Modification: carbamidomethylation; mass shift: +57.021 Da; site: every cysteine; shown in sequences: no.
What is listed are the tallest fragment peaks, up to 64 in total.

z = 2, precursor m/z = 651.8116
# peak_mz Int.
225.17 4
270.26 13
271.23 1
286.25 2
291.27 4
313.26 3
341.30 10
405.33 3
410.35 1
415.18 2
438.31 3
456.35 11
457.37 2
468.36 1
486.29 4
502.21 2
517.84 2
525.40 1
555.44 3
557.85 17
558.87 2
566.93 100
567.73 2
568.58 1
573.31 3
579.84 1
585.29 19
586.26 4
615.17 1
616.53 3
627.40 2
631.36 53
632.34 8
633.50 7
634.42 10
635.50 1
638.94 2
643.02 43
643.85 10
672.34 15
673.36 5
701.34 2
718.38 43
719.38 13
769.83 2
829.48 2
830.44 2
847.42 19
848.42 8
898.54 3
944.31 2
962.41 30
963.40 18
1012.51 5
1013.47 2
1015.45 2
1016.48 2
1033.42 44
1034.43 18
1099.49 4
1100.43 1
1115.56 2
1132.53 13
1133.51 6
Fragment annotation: 270.26: b3 | 291.27: y3 | 313.26: a4 | 341.30: b4 | 405.33: y4 | 438.31: b5-H2O | 456.35: b5 | 457.37: b5 isotope | 557.85: y11-H2O++ | 566.93: y11++ | 585.29: b6 | 586.26: b6 isotope | 616.53: y12++ | 631.36: y6 | 632.34: y6 isotope | 643.02: p-H2O++ | 672.34: b7 | 673.36: b7 isotope | 718.38: y7 | 719.38: y7 isotope | 829.48: y8-H2O | 847.42: y8 | 848.42: y8 isotope | 898.54: b9 | 962.41: y9 | 963.40: y9 isotope | 1012.51: b10 | 1013.47: b10 isotope | 1015.45: y10-H2O | 1016.48: y10-NH3 | 1033.42: y10 | 1034.43: y10 isotope | 1099.49: b11 | 1100.43: b11 isotope | 1115.56: y11-NH3 | 1132.53: y11 | 1133.51: y11 isotope
Assignment: AVVADESPENSGK, probability 0.99
Formula: C53H87N15O23
Monoisotopic mass: 1301.6099 Da
Matched intensity: 88%
Neutral mass: 1301.609 Da
Stretches of unproven order: P8-E9, G12-K13

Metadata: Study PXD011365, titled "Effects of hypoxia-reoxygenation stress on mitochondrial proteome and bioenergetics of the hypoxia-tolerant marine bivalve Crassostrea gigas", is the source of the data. The sample comes from Magallana gigas. Protease for the digest: trypsin. The fragment scans are low resolution (about ±0.5 m/z).